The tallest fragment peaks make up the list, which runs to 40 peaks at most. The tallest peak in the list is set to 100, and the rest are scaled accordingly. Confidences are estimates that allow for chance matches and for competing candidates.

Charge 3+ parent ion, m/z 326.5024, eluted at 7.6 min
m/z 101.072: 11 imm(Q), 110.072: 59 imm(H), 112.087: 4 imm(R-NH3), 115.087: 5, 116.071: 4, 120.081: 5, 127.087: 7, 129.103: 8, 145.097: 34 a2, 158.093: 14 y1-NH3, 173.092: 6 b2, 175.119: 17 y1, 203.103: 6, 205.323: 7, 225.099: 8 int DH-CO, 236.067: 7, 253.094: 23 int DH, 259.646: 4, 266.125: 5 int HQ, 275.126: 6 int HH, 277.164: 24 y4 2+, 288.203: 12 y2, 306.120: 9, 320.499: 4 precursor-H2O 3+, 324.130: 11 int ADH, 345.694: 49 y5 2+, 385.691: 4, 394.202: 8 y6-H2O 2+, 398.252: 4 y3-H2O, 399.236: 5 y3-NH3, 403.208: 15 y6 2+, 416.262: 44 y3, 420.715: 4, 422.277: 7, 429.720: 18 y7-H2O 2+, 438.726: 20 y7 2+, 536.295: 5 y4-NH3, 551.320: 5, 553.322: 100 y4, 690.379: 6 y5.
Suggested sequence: TADHHQLR
Chance of being right: 99%
Theoretical neutral mass: 976.4839 Da; Precursor error: +1.5 ppm; Share of listed intensity explained: 86%; Cleavages seen: 7 of 7; Protein: Plakophilin-3 (PKP3, Q9Y446); Species: Homo sapiens; Neutral mass: 976.485 Da

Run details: The biological source of the sample is Homo sapiens. Conditions of this sample: material: saliva; clinical group: healthy. Digest: trypsin. Which fragmentation method? HCD.